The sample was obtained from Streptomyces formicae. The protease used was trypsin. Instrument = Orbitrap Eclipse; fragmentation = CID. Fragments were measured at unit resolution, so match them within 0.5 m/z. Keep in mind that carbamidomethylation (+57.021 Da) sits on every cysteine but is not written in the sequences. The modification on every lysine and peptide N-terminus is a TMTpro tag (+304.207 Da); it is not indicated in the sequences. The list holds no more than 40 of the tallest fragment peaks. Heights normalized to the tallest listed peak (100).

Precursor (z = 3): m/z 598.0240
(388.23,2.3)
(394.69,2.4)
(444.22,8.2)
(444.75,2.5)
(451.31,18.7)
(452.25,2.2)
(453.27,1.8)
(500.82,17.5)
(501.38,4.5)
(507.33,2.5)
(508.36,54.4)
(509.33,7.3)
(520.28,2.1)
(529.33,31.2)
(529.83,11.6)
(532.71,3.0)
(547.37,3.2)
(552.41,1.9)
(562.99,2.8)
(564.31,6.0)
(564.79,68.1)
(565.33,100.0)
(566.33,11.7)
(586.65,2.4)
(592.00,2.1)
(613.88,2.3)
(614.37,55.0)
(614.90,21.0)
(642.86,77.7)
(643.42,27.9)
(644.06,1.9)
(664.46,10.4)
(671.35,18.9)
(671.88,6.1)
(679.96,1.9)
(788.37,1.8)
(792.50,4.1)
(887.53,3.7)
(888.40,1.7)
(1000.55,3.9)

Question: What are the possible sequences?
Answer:
- GSGPGGAVLGAVGGK (confidence 0.99)

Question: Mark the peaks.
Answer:
451.31	y1
508.36	y2
565.33	y3
664.46	y4
792.50	y6
788.37	b7
394.69	b7++
887.53	b8
444.22	b8++
1000.55	b9
500.82	b9++
529.33	b10++
564.79	b11++
614.37	b12++
642.86	b13++
671.35	b14++
547.37	y3-H2O
520.28	b10-H2O++
452.25	y1 13C
509.33	y2 13C
566.33	y3 13C
888.40	b8 13C

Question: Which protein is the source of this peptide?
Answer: Putative hydrolase (KY5_4448, A0A291QD76), residues 100 to 114.

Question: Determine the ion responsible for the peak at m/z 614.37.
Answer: m/z 614.37 represents b12++, namely the first 12 residues (GSGPGGAVLGAV), charge 2+.

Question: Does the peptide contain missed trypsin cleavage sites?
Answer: The peptide contains none.